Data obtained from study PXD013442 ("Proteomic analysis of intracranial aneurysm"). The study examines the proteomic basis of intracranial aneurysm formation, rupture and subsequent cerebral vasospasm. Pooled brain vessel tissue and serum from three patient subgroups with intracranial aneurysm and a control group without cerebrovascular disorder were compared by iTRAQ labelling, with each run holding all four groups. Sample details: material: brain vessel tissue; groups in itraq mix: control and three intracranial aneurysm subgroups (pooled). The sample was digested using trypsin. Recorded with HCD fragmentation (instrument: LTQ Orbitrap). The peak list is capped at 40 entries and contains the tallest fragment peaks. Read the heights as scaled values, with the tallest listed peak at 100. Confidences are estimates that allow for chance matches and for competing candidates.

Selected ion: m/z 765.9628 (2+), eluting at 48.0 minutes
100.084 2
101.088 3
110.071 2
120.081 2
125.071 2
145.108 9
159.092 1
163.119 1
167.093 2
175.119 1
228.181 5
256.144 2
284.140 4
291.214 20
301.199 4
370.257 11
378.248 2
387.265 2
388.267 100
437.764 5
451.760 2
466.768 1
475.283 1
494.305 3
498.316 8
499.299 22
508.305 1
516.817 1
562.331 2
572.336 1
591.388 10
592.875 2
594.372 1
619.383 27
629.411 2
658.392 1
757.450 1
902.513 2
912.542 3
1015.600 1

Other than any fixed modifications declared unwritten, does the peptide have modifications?
Yes, modified as follows: an iTRAQ 4-plex tag on the N-terminus, an iTRAQ 4-plex tag on K3 and an iTRAQ 4-plex tag on K9.

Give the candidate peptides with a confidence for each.
(itraq4)-AMK(itraq4)PWIQPK(itraq4)
Confidence: 0.99
Could also be: nothing close

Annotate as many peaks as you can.
mz,ion
291.214,y1 +K(itraq4)
388.267,y2 +P
629.411,y4 +IQ
912.542,y6 +PW
592.875,y7^2 +K(itraq4)
658.392,y8^2 +M
619.383,b3 +(itraq4)-AMK(itraq4)
902.513,b5 +PW
451.760,b5^2
1015.600,b6 +I
508.305,b6^2
572.336,b7^2 +Q
370.257,y2-H2O
498.316,y3-H2O
499.299,y3-NH3
591.388,a3
757.450,precursor-NH3^2
256.144,internal PW-CO
284.140,internal PW
159.092,imm(W)
145.108,intact tag